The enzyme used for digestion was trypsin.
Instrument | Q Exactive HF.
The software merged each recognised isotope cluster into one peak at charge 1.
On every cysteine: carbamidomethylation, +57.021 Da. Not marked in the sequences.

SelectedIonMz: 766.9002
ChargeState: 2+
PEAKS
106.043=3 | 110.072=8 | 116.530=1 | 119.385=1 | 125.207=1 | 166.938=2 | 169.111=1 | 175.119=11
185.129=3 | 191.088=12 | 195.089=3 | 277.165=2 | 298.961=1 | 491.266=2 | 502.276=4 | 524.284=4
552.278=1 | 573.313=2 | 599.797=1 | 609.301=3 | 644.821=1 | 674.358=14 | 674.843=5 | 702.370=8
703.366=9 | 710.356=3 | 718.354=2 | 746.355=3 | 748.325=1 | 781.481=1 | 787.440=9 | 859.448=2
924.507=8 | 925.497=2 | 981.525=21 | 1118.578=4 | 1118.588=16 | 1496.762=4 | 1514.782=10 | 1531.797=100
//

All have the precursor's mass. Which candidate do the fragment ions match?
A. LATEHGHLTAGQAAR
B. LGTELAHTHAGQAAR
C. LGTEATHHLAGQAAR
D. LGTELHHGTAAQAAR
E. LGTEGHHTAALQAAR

It's A: LATEHGHLTAGQAAR.

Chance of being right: 0.99
Fragment annotation: 175.119 = y1 | 502.276 = y5 | 573.313 = y6 | 674.358 = y7 | 787.440 = y8 | 924.507 = y9 | 981.525 = y10 | 491.266 = y10^2 | 1118.578 = y11 | 674.843 = y13^2 | 710.356 = y14^2 | 185.129 = b2 | 552.278 = b5 | 609.301 = b6 | 746.355 = b7 | 859.448 = b8 | 599.797 = b12-18^2 | 524.284 = a5 | 110.072 = H immonium